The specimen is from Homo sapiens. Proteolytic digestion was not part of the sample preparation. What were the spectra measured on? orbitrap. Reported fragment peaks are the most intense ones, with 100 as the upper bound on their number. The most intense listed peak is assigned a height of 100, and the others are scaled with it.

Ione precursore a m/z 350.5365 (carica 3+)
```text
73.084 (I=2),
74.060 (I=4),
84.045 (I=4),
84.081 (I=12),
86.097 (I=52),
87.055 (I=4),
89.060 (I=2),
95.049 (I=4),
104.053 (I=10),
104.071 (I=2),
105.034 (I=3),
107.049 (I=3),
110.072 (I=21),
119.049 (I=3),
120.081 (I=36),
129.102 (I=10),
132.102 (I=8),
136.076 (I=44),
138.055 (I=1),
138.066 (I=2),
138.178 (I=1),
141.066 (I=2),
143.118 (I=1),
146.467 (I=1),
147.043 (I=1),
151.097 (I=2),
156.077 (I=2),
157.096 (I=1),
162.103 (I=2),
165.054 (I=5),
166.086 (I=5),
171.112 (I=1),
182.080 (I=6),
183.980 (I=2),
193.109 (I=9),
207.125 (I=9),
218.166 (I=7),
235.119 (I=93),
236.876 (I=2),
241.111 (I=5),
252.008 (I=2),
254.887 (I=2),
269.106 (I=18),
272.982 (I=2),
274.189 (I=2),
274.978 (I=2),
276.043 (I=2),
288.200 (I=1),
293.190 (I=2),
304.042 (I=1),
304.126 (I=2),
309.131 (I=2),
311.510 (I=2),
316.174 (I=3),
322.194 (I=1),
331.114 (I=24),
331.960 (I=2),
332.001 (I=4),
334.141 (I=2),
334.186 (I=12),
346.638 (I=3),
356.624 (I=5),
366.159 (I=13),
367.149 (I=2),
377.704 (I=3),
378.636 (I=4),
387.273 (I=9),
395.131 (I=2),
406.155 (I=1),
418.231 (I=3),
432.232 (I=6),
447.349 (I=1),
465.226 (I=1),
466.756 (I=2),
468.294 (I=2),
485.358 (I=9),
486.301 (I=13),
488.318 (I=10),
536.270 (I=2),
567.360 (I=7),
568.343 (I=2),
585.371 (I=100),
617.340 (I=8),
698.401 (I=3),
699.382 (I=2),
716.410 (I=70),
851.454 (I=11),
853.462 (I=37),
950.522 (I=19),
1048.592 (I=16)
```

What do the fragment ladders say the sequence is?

The precursor appears at m/z 350.5365 with charge 3+; its neutral mass is 1048.588 Da.

We read the y series from the C-terminus, starting from water plus a proton (19.018):
y2 274.189: +255.171 = a gap consistent with R + V
y3 387.273: +113.084 = L/I
y4 488.318: +101.045 = T
y5 585.371: +97.053 = P
y6 716.410: +131.039 = M
y7 853.462: +137.052 = H
y8 950.522: +97.060 = P
Beyond the last y ion, up to the whole peptide (MH+): 99.07 = V

Starting from a proton (1.007), the b series reads from the N-terminus:
b(n) 334.186: +333.179 = residues not identified by this step
b(n) 465.226: +131.040 = M

These singly charged ions give only part of the sequence: VPHMPTL[255.171 Da]. I and L are not distinguished.

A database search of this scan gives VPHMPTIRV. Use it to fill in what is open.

RV accounts for the 255.171 gap (calc. 255.170).
The peptide's calculated mass is 1048.585 Da.

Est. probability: 99%
Identified fragments: y2+ +RV (274.189) | y3+ +I (387.273) | y4+ +T (488.318) | y5+ +P (585.371) | y5++ (293.190) | y6+ +M (716.410) | y7+ +H (853.462) | y8+ +P (950.522) | b3+ +VPH (334.186) | b4+ +M (465.226) | b8++ (466.756) | y5-H2O+ (567.360) | y5-NH3+ (568.343) | y6-H2O+ (698.401) | y6-NH3+ (699.382) | y7-H2O++ (418.231) | b3-H2O+ (316.174) | int PH-CO (207.125) | int PH (235.119) | int HM-CO (241.111) | int HM (269.106) | int PHM (366.159) | int PTIR (468.294) | imm T (74.060) | imm L/I (86.097) | imm M (104.053) | imm H (110.072)